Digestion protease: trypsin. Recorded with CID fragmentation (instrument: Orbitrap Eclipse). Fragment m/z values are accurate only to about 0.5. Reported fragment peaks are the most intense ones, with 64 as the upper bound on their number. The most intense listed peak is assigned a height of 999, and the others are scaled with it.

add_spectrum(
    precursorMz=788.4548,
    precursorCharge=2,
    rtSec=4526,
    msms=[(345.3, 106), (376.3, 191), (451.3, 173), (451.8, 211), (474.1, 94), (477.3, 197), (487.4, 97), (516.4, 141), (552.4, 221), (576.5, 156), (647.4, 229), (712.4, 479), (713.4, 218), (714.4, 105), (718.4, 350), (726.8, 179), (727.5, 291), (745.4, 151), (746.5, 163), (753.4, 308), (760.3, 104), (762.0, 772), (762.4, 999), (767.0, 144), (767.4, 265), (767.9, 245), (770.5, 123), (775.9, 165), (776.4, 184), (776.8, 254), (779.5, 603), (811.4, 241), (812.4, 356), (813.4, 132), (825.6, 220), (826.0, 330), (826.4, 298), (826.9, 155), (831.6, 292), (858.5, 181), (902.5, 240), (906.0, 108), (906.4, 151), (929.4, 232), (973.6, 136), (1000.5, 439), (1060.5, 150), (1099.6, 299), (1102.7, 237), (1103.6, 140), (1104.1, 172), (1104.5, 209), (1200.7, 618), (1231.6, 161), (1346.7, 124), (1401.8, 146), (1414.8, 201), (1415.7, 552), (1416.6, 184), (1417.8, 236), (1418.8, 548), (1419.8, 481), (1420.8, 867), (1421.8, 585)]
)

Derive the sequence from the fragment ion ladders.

The precursor m/z of 788.4548 at charge 2+ translates to a neutral mass of 1574.895 Da.

y ladder as read from the C-terminus, with water plus a proton (19.018) as the base:
y 345.3: +326.3 = a gap consistent with Y + Y
y 474.1: +128.8 = E
y 745.4: +271.3 = a gap that could be D + R
y 858.5: +113.1 = L/I
y 929.4: +70.9 = A
y 1000.5: +71.1 = A
y 1099.6: +99.1 = V
y 1200.7: +101.1 = T
Last y ion to whole peptide (MH+): 375.2 = A with the terminal +304.21

b series, read from the N-terminus, starting from a proton (1.007):
b1 376.3: +375.3 = A with the terminal +304.21
b2 477.3: +101.0 = T
b3 576.5: +99.2 = V
b4 647.4: +70.9 = A
b5 718.4: +71.0 = A
b6 831.6: +113.2 = L/I
b7 902.5: +70.9 = A
b8 973.6: +71.1 = A
b9 1102.7: +129.1 = E
b10 1231.6: +128.9 = E
b12 1401.8: +170.2 = a gap that could be A + V, or G + L/I
Mass difference, last b ion to MH+ minus H2O: 156.1 = R

What the steps support is [TMTpro]-ATVAALAAEE[gap 170.2]R; they leave the rest open. Read L as L or I.

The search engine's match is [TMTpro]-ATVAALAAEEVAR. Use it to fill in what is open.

- VA: calculated 170.106, observed 170.2
Its calculated mass is 1574.895 Da, and the precursor gives 1574.895.

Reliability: firm, 99%
Annotation: 345.3 -> y3, 474.1 -> y4, 745.4 -> y7, 858.5 -> y8, 929.4 -> y9, 1000.5 -> y10, 1099.6 -> y11, 1200.7 -> y12, 376.3 -> b1, 477.3 -> b2, 576.5 -> b3, 647.4 -> b4, 718.4 -> b5, 831.6 -> b6, 902.5 -> b7, 973.6 -> b8, 1102.7 -> b9, 1231.6 -> b10, 1401.8 -> b12, 779.5 -> prec-H2O²⁺, 1103.6 -> b9+i